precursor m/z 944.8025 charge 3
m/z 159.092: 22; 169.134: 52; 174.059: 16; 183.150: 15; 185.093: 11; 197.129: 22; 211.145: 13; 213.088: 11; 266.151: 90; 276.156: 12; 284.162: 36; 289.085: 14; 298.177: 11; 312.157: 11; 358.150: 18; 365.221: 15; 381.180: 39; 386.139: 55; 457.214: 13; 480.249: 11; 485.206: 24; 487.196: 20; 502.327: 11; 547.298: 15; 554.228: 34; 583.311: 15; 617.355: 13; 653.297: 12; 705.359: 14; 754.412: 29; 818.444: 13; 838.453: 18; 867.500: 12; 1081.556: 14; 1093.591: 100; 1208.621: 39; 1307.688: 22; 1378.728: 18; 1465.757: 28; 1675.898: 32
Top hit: (+42.01)-MDPVSVWGNEPLSAVDPEIHDLIEK (0.90)
PTMs: acetylation on the N-terminus | Chemical formula: C126H194N30O42S | Mass error: +6.0 ppm | Share of listed intensity explained: 92% | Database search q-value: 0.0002 | Order taken from the database: S5-V6, W7-E10, P11-L12, P17-E18, E24-K25
Matched peaks:
| m/z | ion |
|---|---|
| 159.092 | W immonium |
| 169.134 | int PV-CO |
| 174.059 | b1 |
| 183.150 | int PL-CO |
| 185.093 | int DP-CO |
| 197.129 | int PV |
| 211.145 | int PL |
| 213.088 | int DP |
| 266.151 | int PVS-H2O |
| 276.156 | y2 |
| 284.162 | int PVS |
| 289.085 | b2 |
| 298.177 | int PLS |
| 312.157 | int DPV |
| 358.150 | int WGN |
| 386.139 | b3 |
| 457.214 | a4 |
| 485.206 | b4 |
| 487.196 | int WGNE |
| 502.327 | y4 |
| 547.298 | y9^2+ |
| 554.228 | b5-H2O |
| 583.311 | int PLSAVD |
| 617.355 | y5 |
| 653.297 | b6-H2O |
| 705.359 | int PEIHDL |
| 754.412 | y6 |
| 838.453 | y15^2+ |
| 867.500 | y7 |
| 1081.556 | y19^2+ |
| 1093.591 | y9 |
| 1208.621 | y10 |
| 1307.688 | y11 |
| 1378.728 | y12 |
| 1465.757 | y13 |
| 1675.898 | y15 |

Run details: Digestion of the proteins employed trypsin. Fragmentation technique: HCD.